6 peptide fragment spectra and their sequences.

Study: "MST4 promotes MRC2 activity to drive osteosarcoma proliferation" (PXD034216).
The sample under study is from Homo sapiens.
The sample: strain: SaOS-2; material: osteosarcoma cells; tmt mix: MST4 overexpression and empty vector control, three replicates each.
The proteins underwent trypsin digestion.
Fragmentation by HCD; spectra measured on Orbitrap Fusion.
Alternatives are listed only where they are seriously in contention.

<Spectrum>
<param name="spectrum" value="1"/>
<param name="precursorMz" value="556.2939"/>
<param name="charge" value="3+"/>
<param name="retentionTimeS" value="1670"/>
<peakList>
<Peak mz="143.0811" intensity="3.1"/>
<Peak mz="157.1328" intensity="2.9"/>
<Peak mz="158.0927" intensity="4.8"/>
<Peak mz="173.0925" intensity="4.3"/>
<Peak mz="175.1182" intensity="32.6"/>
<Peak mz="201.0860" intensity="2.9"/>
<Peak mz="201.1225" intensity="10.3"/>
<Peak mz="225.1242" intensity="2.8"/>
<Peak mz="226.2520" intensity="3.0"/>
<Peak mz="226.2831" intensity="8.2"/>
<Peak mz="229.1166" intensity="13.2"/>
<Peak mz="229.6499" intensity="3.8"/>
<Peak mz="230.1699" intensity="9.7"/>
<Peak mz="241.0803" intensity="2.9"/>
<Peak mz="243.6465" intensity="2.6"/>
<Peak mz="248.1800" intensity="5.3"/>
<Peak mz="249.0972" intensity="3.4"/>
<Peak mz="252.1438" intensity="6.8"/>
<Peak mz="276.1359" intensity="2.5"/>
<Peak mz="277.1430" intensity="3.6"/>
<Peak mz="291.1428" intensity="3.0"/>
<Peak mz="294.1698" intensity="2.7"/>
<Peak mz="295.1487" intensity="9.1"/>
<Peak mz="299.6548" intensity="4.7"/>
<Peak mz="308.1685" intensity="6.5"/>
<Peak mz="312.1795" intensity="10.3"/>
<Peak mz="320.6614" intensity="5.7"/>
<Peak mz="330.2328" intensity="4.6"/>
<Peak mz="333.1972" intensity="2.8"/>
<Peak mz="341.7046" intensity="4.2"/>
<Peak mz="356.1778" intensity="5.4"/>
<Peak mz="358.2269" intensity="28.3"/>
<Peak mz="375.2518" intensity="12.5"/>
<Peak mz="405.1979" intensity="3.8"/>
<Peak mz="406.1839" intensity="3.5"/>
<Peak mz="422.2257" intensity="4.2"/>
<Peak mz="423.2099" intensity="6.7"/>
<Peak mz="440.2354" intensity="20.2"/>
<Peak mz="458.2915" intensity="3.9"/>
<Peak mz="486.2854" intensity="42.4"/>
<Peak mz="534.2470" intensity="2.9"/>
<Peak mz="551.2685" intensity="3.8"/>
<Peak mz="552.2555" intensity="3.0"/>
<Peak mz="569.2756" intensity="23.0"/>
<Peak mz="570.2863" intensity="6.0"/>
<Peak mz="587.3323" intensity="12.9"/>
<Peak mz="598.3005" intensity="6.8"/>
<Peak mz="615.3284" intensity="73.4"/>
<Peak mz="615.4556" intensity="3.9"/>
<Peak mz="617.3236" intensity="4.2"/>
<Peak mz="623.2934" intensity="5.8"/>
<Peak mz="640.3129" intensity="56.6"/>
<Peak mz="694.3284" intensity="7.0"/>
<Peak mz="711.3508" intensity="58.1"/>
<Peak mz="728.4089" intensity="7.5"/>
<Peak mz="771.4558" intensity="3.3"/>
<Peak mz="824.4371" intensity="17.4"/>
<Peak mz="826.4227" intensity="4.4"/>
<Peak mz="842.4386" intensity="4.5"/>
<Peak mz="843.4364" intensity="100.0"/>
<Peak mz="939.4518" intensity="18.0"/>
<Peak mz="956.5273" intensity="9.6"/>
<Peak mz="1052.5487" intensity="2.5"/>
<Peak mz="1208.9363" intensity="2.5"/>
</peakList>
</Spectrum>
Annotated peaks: internal AA (143.0811), y1-NH3 (158.0927), internal AE-CO (173.0925), y1 (175.1182), internal AE (201.0860), internal LD-CO (201.1225), internal LD (229.1166), intact tag (230.1699), y4-H2O++ (276.1359), y2-NH3 (295.1487), y2 (312.1795), y5++ (320.6614), a1 (330.2328), y6++ (356.1778), b1 (358.2269), y3-H2O (422.2257), y3-NH3 (423.2099), y3 (440.2354), a2 (458.2915), b2 (486.2854), y4-H2O (551.2685), y4-NH3 (552.2555), y4 (569.2756), a3 (587.3323), b3-NH3 (598.3005), b3 (615.3284), y5-NH3 (623.2934), y5 (640.3129), y6-NH3 (694.3284), y6 (711.3508), b4 (728.4089), y7 (824.4371), b5 (843.4364), y8 (939.4518), b6 (956.5273), y9 (1052.5487)
Match: [TMT6plex]-QQELDLAAEQHR
Certainty: confident
Mass error: -2.3 ppm
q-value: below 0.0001
Source protein: Triple functional domain protein (TRIO, O75962)
Residues: 889-900
Order not fixed by the main ion series: none

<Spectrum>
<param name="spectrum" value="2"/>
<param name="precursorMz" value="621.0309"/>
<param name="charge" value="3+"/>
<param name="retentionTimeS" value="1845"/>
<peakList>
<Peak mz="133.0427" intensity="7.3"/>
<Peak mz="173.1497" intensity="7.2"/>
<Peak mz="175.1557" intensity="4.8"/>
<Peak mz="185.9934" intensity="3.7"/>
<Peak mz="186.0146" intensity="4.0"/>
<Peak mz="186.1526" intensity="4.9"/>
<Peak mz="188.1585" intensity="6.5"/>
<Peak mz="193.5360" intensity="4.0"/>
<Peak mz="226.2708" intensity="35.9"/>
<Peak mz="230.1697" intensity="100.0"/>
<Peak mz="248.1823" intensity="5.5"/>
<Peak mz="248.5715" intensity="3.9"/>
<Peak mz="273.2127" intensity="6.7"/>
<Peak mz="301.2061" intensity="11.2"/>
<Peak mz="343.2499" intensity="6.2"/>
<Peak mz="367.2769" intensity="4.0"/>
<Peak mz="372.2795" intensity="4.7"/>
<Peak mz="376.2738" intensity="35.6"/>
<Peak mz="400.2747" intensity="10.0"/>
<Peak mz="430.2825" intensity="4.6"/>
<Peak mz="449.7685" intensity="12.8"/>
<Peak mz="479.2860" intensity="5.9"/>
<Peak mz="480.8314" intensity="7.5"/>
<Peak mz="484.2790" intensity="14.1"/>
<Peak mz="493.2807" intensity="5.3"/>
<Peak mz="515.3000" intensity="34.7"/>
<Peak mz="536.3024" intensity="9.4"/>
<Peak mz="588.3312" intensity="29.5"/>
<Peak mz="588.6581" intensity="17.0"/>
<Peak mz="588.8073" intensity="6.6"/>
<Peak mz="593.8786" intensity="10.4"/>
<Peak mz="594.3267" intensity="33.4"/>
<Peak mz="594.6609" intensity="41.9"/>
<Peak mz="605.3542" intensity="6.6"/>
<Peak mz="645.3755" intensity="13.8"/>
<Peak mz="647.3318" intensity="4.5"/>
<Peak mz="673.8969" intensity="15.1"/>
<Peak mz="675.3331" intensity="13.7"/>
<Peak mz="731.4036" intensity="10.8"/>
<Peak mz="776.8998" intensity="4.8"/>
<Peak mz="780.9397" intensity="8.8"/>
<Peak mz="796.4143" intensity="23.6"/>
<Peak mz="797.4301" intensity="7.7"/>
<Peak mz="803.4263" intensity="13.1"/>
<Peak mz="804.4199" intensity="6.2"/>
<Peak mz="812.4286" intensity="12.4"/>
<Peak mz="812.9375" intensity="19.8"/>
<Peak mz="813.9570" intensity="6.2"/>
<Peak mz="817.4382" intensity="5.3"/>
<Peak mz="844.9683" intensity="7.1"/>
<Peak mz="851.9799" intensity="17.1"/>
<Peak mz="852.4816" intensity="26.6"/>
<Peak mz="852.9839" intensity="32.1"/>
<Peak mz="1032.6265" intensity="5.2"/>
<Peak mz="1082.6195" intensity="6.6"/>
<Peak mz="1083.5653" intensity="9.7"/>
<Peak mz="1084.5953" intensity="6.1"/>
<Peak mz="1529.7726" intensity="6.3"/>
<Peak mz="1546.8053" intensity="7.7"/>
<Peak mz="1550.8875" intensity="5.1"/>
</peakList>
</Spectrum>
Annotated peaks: immonium C(cam) (133.0427), intact tag (230.1697), a1 (273.2127), b1 (301.2061), a2 (372.2795), y1 (376.2738), b2 (400.2747), y4++ (480.8314), b3 (515.3000), y6++ (593.8786), a4 (647.3318), y7++ (673.8969), b4 (675.3331), y8++ (731.4036), y9++ (780.9397)
Match: [TMT6plex]-AVDC[Carbamidomethyl]PENIK[TMT6plex]K[TMT6plex]
Certainty: confident
Mass error: -2.1 ppm
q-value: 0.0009
Source protein: Serine/threonine-protein kinase Chk1 (CHEK1, O14757)
Residues: 45-54
Order not fixed by the main ion series: P5-E6, N7-K9

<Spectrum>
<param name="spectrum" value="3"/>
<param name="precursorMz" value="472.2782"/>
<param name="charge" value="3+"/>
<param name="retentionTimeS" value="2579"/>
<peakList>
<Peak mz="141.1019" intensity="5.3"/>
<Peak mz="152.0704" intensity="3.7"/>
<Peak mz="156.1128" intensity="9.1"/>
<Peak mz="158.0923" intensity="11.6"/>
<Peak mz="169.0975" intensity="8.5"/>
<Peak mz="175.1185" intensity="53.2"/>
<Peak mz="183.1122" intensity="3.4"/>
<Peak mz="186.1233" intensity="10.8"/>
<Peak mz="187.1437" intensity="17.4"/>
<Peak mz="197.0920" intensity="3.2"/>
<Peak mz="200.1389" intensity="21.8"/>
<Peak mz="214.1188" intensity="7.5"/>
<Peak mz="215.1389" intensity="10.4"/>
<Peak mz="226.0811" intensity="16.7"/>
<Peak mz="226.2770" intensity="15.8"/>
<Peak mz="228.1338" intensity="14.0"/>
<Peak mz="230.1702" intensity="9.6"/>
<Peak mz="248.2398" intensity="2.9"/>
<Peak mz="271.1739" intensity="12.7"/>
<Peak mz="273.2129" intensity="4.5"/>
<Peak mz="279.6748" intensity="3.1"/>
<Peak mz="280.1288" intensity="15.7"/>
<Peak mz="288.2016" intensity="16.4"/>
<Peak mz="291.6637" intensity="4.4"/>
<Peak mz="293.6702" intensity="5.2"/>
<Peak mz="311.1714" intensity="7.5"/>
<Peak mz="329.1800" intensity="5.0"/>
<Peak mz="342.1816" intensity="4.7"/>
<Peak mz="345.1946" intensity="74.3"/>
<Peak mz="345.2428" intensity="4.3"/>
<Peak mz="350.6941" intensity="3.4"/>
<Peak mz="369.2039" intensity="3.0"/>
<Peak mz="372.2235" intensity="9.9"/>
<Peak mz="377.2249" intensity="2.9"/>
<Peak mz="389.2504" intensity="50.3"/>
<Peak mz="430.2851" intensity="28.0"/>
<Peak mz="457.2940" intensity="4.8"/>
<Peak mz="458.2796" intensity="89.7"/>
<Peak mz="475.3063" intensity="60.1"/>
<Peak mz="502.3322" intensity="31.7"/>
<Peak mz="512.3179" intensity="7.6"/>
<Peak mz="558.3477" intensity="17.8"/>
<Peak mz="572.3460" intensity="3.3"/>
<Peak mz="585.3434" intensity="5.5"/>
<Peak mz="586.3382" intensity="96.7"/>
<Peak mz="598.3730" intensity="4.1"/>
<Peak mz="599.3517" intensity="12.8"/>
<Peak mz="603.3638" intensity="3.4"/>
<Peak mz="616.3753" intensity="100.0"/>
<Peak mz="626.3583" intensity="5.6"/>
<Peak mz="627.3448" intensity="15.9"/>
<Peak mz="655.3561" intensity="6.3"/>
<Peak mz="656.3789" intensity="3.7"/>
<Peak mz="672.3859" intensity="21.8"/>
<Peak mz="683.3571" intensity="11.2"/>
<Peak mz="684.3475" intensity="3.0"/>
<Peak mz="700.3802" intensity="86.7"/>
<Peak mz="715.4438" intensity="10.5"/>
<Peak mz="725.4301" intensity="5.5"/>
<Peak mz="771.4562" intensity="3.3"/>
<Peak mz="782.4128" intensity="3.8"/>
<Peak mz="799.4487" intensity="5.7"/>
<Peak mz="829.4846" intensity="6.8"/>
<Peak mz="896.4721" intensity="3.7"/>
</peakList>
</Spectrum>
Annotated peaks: y1-NH3 (158.0923), y1 (175.1185), y3-H2O++ (186.1233), internal IT-CO (187.1437), internal NI-CO (200.1389), internal NV (214.1188), internal IT (215.1389), internal NI (228.1338), intact tag (230.1702), y2-NH3 (271.1739), y2 (288.2016), internal NIT-H2O (311.1714), internal NIT (329.1800), b1 (345.1946), y3-NH3 (372.2235), y3 (389.2504), a2 (430.2851), b2 (458.2796), y4 (502.3322), a3 (558.3477), b3 (586.3382), y5-NH3 (599.3517), y5 (616.3753), a4 (672.3859), b4-NH3 (683.3571), b4 (700.3802), y6 (715.4438), a5 (771.4562), b5 (799.4487), y7 (829.4846), b6-NH3 (896.4721)
Match: [TMT6plex]-DLQNVNITLR
Certainty: confident
Mass error: -1.1 ppm
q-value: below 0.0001
Source protein: Prohibitin 1 (PHB1, P35232)
Residues: 84-93
Order not fixed by the main ion series: none

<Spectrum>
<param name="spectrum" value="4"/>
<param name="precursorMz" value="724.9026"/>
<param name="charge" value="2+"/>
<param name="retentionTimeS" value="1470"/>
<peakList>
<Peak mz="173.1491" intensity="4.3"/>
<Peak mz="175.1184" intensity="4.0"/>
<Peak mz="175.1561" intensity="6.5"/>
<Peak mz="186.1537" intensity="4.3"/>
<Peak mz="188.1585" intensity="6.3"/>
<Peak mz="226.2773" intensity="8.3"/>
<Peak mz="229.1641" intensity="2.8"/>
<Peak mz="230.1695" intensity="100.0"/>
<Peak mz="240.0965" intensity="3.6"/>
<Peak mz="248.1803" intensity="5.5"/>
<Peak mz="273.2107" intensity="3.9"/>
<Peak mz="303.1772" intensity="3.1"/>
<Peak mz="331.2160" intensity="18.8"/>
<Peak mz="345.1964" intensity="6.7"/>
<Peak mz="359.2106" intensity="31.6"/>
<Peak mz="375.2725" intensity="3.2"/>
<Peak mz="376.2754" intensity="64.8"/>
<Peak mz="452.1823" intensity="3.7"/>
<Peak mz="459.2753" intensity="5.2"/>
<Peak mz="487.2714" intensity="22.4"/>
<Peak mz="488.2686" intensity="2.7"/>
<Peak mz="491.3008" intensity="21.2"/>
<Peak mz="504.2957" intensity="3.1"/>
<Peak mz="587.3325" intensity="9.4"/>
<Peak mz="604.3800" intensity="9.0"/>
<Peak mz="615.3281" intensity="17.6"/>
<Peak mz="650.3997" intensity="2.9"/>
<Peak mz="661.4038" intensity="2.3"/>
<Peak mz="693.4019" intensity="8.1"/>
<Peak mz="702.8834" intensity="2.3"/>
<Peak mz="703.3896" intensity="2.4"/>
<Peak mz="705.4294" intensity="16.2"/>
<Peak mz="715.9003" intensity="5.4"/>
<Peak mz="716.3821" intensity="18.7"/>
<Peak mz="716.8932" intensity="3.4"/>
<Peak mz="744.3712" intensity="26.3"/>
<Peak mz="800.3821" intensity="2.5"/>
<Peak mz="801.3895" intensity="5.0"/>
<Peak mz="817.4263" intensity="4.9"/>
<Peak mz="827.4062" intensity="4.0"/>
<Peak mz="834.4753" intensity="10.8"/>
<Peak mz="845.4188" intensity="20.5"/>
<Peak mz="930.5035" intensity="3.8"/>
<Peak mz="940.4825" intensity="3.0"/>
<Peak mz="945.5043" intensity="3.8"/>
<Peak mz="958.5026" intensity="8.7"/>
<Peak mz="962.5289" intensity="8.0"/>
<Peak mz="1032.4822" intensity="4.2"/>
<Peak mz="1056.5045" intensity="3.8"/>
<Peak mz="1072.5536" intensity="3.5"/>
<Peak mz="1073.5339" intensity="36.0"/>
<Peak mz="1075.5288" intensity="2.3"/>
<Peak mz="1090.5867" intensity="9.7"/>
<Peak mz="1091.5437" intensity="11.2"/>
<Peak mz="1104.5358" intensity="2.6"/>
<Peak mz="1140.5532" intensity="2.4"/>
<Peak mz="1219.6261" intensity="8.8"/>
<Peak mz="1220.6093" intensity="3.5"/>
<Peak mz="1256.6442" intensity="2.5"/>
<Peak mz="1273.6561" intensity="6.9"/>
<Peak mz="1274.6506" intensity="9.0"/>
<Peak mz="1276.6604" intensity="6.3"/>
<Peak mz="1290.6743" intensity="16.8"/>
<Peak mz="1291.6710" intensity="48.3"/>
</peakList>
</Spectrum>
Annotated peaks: intact tag (230.1695), a1 (331.2160), b1 (359.2106), y1 (376.2754), a2 (459.2753), b2 (487.2714), y2 (491.3008), a3 (587.3325), y3 (604.3800), b3 (615.3281), y4 (705.4294), p-H2O++ (715.9003), p-NH3++ (716.3821), b4 (744.3712), a5 (817.4263), b5-H2O (827.4062), y5 (834.4753), b5 (845.4188), a6 (930.5035), b6-H2O (940.4825), y6-NH3 (945.5043), b6 (958.5026), y6 (962.5289), b7-NH3 (1056.5045), b7 (1073.5339), y7 (1090.5867)
Match: [TMT6plex]-EQQETIDK[TMT6plex]
Certainty: confident
Mass error: -1.2 ppm
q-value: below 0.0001
Source protein: Centromere-associated protein E (CENPE, Q02224)
Residues: 1785-1792
Order not fixed by the main ion series: none

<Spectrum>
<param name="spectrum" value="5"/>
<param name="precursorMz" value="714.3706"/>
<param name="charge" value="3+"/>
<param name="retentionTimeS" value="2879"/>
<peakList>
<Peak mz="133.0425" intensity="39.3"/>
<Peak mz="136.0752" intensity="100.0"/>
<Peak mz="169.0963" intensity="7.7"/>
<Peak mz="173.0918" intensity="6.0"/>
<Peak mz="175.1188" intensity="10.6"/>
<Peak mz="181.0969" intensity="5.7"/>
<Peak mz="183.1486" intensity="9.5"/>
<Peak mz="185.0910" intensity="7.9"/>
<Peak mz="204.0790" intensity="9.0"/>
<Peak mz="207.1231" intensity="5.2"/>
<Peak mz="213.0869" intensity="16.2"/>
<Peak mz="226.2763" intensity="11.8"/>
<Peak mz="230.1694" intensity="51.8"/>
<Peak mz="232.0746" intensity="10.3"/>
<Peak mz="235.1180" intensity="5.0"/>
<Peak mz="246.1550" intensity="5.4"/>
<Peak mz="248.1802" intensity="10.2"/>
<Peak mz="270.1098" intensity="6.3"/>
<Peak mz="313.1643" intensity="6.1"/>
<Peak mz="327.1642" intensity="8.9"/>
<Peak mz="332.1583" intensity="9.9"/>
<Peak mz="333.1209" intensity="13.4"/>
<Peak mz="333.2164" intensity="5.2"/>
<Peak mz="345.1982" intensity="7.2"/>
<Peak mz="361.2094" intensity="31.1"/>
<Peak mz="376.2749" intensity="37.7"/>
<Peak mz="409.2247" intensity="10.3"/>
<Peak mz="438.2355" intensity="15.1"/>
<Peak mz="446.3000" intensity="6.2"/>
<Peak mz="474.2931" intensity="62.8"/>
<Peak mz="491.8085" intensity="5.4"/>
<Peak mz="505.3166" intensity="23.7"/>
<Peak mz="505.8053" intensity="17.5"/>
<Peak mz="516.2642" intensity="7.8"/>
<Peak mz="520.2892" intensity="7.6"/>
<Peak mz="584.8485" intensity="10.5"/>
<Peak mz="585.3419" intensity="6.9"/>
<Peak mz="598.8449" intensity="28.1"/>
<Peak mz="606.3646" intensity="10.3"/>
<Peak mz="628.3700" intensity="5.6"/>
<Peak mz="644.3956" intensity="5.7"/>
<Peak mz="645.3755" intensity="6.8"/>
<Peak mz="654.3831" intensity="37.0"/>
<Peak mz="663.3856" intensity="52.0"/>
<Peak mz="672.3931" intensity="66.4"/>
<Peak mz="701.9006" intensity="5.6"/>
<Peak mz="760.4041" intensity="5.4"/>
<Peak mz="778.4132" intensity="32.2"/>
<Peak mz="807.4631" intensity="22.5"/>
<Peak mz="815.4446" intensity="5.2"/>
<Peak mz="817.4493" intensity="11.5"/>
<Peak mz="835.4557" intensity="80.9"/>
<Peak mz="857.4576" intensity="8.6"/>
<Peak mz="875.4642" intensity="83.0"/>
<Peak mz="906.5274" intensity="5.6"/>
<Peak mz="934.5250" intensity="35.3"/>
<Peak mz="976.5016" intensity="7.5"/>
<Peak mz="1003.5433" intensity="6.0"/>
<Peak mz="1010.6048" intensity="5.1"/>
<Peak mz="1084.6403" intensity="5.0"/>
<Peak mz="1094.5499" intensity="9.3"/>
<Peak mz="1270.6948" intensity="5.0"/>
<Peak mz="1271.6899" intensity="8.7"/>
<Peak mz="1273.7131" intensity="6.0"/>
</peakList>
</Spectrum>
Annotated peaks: immonium C(cam) (133.0425), immonium Y (136.0752), internal AT (173.0918), internal PD-CO (185.0910), internal C[Carbamidomethyl]A-CO (204.0790), internal PD (213.0869), intact tag (230.1694), internal C[Carbamidomethyl]A (232.0746), internal PDG (270.1098), internal C[Carbamidomethyl]AT (333.1209), a1 (333.2164), b1 (361.2094), y1 (376.2749), y6++ (438.2355), a2 (446.3000), b2 (474.2931), y2 (505.3166), y3 (606.3646), a4 (644.3956), y4-H2O (645.3755), b4-H2O (654.3831), y4 (663.3856), b4 (672.3931), y5-H2O (760.4041), y5 (778.4132), a5 (807.4631), b5-H2O (817.4493), b5 (835.4557), y6-H2O (857.4576), y6 (875.4642), a6 (906.5274), b6 (934.5250), b7 (1094.5499)
Match: [TMT6plex]-MLPTYVC[Carbamidomethyl]ATPDGTEK[TMT6plex]
Certainty: confident
Mass error: -2.4 ppm
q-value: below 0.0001
Source protein: Hexokinase-2 (HK2, P52789)
Residues: 511-525
Order not fixed by the main ion series: P3-T4, A8-T9

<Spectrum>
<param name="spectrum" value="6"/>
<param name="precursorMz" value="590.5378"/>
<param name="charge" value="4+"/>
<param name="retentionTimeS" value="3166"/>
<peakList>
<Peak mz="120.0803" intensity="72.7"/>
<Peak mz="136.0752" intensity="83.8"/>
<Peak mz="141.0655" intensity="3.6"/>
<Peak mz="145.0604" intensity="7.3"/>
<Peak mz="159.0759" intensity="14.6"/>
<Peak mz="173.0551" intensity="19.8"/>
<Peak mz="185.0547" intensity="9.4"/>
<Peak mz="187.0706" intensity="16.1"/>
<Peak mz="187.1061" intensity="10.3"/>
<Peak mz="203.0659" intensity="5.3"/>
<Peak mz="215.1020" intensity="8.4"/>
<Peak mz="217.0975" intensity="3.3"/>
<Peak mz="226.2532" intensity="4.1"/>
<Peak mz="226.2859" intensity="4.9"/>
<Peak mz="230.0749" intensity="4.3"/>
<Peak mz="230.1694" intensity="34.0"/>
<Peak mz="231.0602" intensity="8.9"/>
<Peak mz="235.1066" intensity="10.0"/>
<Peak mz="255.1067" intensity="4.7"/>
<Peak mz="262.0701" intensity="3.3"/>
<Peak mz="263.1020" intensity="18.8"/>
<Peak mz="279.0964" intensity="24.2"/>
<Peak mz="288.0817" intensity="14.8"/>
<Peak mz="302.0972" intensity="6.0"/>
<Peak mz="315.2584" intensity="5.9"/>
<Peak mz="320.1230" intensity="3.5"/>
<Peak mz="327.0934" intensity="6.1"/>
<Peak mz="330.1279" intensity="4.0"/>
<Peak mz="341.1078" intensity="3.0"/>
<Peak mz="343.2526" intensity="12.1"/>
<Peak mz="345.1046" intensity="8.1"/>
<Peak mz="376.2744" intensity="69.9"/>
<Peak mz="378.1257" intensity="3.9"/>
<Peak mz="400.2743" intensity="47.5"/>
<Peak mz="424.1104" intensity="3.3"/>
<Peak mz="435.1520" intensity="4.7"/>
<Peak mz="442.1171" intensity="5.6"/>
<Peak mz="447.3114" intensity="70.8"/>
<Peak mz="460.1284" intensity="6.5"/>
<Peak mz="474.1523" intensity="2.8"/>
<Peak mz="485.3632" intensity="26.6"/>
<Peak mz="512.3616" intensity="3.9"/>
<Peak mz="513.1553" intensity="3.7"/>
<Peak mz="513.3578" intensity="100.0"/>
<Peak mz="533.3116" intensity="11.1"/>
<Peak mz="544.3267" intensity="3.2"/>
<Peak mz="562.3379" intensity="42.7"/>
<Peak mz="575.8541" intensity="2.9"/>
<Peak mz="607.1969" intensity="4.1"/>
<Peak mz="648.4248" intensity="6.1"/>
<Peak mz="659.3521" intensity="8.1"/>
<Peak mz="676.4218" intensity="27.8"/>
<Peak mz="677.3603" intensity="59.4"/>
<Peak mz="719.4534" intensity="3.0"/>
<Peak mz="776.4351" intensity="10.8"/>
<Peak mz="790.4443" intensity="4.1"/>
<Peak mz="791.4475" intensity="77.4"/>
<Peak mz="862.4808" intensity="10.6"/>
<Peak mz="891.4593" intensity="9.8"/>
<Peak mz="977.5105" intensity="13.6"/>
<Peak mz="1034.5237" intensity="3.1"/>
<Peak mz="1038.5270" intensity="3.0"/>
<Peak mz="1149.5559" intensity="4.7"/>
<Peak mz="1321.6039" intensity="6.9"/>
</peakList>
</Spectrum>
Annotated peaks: immonium F (120.0803), immonium Y (136.0752), internal DG-CO (145.0604), internal DA-CO (159.0759), internal DG (173.0551), internal DA (187.0706), internal DV-CO (187.1061), internal DD-CO (203.0659), internal DV (215.1020), internal GDG (230.0749), intact tag (230.1694), internal DD (231.0602), internal DF-CO (235.1066), internal DF (263.1020), internal YD (279.0964), internal DGD (288.0817), internal DAD (302.0972), a1 (315.2584), internal GDF (320.1230), internal DVD (330.1279), b1 (343.2526), internal DGDG (345.1046), y1 (376.2744), internal DFD (378.1257), b2 (400.2743), internal DGDF (435.1520), y2 (447.3114), a3 (485.3632), b3 (513.3578), y3-H2O (544.3267), y3 (562.3379), a4 (648.4248), y4-H2O (659.3521), b4 (676.4218), y4 (677.3603), y5 (776.4351), b5 (791.4475), b6 (862.4808), y6 (891.4593), b7 (977.5105), b8 (1034.5237), y7 (1038.5270), b9 (1149.5559), b11 (1321.6039)
Match: [TMT6plex]-LGIYDADGDGDFDVDDAK[TMT6plex]
Certainty: confident
Mass error: -2.0 ppm
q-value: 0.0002
Source protein: Aspartyl/asparaginyl beta-hydroxylase (ASPH, Q12797)
Residues: 87-104
Order not fixed by the main ion series: G10-D11